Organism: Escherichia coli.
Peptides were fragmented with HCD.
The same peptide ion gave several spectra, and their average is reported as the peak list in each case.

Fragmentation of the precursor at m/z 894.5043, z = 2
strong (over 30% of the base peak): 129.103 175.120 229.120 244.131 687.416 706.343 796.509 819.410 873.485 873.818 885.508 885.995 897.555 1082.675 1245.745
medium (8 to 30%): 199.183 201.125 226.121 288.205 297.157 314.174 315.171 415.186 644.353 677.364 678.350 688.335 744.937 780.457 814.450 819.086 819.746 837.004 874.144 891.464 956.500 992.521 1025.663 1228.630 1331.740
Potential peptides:
- DLADKYGKTPAQIVIR	99%
Modifications: none | Elemental formula: C80H134N22O24 | Theoretical neutral mass: 1786.9941 Da | Bonds covered: 11 of 15 | From protein: Methylglyoxal reductase DkgA (dkgA, Q46857) | Position in protein: 204-219 | Taxon: Escherichia coli | Order not shown by the fragments: P10-V14
Interpreted peaks:
175.120,y1
288.205,y2
796.509,y7
897.555,y8
1025.663,y9
1082.675,y10
1245.745,y11
687.416,y12^2
744.937,y13^2
780.457,y14^2
837.004,y15^2
229.120,b2
415.186,b4
706.343,b6
891.464,b8
992.521,b9
688.335,b6-18
201.125,a2
678.350,a6
885.508,precursor-18^2
885.995,precursor-17^2
244.131,int(DK)
297.157,int(PAQ)
315.171,int(ADK)